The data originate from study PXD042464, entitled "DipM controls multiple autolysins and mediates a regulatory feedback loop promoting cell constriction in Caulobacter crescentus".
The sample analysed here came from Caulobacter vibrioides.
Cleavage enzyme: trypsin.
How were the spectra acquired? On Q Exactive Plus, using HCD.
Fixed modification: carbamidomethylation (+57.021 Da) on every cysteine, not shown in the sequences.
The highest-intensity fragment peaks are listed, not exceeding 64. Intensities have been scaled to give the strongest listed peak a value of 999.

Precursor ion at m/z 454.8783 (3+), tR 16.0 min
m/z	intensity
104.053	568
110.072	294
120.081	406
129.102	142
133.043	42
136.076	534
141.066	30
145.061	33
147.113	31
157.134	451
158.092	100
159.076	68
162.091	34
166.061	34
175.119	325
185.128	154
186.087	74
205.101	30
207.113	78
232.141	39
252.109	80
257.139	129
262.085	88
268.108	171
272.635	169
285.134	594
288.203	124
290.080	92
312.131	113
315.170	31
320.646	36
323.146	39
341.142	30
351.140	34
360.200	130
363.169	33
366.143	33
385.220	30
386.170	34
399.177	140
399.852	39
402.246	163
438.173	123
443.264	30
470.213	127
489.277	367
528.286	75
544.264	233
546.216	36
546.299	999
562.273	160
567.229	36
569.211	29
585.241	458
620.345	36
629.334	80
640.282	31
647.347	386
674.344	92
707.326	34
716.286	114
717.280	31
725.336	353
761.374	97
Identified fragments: {"175.119": "y(1)", "288.203": "y(2)", "402.246": "y(3)", "489.277": "y(4)", "546.299": "y(5)", "647.347": "y(6)", "285.134": "b(2)", "399.177": "b(3)", "470.213": "b(4)", "585.241": "b(5)", "716.286": "b(6)", "158.092": "y(1)-NH3", "385.220": "y(3)-NH3", "528.286": "y(5)-H2O", "629.334": "y(6)-H2O", "315.170": "y(6)-H2O++", "567.229": "b(5)-H2O", "257.139": "a(2)", "141.066": "TG-H2O internal", "145.061": "GS internal", "159.076": "TG internal", "186.087": "NA internal", "252.109": "HN internal", "323.146": "HNA internal", "438.173": "HNAD internal", "104.053": "Imm-M", "110.072": "Imm-H", "120.081": "Imm-F"}
Likeliest peptide: FHNADMTGSNLR [firm]
Modified residues: none | Elemental formula: C56H87N19O19S | Calculated monoisotopic mass: 1361.6146 Da | Precursor error: -1.1 ppm | Matched intensity: 62% | Cleavages seen: 10 of 11 | From protein: Pentapeptide repeats containing protein (CCNA_01968, A0A0H3CAS8) | Position in protein: 191-202 | Species: Caulobacter vibrioides | Measured neutral mass: 1361.613 Da